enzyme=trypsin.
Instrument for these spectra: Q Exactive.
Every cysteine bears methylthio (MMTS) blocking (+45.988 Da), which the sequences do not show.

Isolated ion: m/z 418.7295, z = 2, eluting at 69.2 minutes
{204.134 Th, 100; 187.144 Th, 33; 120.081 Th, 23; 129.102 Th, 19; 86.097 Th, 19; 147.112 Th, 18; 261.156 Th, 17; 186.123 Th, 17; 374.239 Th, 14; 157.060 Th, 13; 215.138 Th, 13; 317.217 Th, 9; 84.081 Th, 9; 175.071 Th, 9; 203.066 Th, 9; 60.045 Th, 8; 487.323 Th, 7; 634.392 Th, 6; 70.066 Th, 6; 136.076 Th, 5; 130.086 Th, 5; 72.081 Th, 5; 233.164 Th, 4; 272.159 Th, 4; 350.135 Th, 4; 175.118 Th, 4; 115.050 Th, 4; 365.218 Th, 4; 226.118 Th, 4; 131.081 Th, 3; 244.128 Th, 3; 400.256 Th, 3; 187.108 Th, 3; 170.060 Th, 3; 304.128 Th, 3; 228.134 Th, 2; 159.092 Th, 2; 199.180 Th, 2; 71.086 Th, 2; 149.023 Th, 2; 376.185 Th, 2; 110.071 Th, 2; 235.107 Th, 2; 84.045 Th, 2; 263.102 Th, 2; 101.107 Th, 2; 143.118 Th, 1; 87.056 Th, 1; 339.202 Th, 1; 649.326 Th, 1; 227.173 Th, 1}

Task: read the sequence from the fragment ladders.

Precursor at m/z 418.7295 and 2+, hence neutral mass 835.444 Da.

y series from the C-terminal end, starting value H2O + H+ (19.018):
y1 147.112: +128.094 = K
y2 261.156: +114.044 = N
y3 374.239: +113.083 = L/I
y4 487.323: +113.084 = L/I
y5 634.392: +147.069 = F
Last y ion to whole peptide (MH+): 202.06 = perhaps A + M, or D + S (order unknown)

The b ladder begins at 1.007 (a proton) and is read from the N-terminus:
b2 203.066: +202.059 = perhaps A + M, or D + S (order unknown)
b3 350.135: +147.069 = F

Together the steps give <gap 202.059>FLLNK, with each open stretch written as its mass. L is written for L/I.

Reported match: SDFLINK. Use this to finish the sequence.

202.059 = SD (calculated 202.059)
Whole peptide: calculated 835.444 Da, measured 835.444.

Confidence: confident, 99%
Peak assignments: [(147.112, "y1 +K"), (261.156, "y2 +N"), (374.239, "y3 +I"), (487.323, "y4 +L"), (634.392, "y5 +F"), (203.066, "b2 +SD"), (350.135, "b3 +F"), (129.102, "y1-H2O"), (130.086, "y1-NH3"), (244.128, "y2-NH3"), (60.045, "a1"), (175.071, "a2"), (376.185, "DFL internal"), (84.081, "immonium K-NH3"), (86.097, "immonium L/I"), (87.056, "immonium N"), (101.107, "immonium K"), (120.081, "immonium F")]